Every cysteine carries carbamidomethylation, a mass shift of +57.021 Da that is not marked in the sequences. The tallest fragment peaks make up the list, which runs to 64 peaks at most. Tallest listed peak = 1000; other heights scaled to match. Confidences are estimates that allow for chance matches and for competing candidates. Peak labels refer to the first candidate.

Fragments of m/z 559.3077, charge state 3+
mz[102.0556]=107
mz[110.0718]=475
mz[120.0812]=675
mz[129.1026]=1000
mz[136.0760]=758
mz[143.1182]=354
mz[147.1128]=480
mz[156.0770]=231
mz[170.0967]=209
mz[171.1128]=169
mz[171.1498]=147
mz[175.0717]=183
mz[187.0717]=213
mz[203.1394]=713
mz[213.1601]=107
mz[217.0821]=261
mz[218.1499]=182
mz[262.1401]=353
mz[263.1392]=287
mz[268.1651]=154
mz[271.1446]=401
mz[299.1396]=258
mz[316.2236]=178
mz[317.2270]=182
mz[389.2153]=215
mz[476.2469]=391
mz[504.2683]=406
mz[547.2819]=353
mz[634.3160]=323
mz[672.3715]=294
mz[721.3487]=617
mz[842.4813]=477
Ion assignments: y1 147.11 | y2 218.15 | y4 389.22 | y5 476.25 | y6 547.28 | y7 634.32 | y8 721.35 | b6 672.37 | b8 842.48 | y1-H2O 129.10 | internal-PGI 268.17 | Imm-E 102.06 | Imm-F 120.08
Peptide matches: {"KPGIFELGISSASGNAK": "almost certain"}
Modifications: none
Molecular formula: C74H122N20O24
Monoisotopic mass: 1674.8941 Da
Precursor mass error: +4.3 ppm
Intensity explained: 47%
Bond coverage: 9 of 16
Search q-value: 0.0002
From protein: Complement component C8 beta chain (C8B, A0A3Q2LBD1)
Protein positions: 260-276
Measured neutral mass: 1674.901 Da
Stretches of unproven order: K1-E6, L7-G8, G14-N15

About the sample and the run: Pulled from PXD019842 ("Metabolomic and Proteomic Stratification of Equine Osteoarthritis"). The sample is from Equus caballus. Peptides were generated by digestion with trypsin. Note that the instrument was Q Exactive.